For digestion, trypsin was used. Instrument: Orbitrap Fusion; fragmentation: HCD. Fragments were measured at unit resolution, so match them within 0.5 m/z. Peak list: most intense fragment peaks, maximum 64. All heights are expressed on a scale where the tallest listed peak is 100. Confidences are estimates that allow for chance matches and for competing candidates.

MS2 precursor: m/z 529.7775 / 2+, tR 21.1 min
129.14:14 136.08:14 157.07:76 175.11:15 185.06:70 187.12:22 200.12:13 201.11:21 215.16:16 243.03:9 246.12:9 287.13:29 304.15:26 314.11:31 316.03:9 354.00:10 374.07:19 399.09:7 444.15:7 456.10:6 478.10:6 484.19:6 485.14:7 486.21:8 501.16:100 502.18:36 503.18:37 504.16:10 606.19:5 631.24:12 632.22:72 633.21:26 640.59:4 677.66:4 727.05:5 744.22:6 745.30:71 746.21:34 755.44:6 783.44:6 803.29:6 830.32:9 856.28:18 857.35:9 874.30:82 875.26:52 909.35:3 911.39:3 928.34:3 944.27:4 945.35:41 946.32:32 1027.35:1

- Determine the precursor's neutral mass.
  The m/z less the proton mass (1.00728), all multiplied by 2, is 1057.540 Da.

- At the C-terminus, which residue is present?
  R, that is, arginine.

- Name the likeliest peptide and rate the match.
  1) LAELEEQAR | 0.99

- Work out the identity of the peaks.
  874.30 -> y7; 157.07 -> a2; 632.22 -> y5; 745.30 -> y6; 185.06 -> b2; 875.26 -> y7 isotope; 945.35 -> y8; 503.18 -> y4; 746.21 -> y6 isotope; 314.11 -> b3; 633.21 -> y5 isotope; 374.07 -> y3; 856.28 -> y7-H2O or a8; 175.11 -> y1; 504.16 -> y4 isotope; 246.12 -> y2; 243.03 -> y4-H2O++; 486.21 -> y4-NH3; 399.09 -> a4; 485.14 -> y4-H2O; 928.34 -> y8-NH3

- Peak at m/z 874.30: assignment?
  m/z 874.30 is y7: the last 7 residues (ELEEQAR), charge 1+.

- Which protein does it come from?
  Staphylococcal nuclease domain-containing protein (snd1.L, A0A8J0ULR2), residues 145 to 153 (shared; other genes: 3).

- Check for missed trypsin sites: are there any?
  None present.

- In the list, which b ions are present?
  b2 and b3.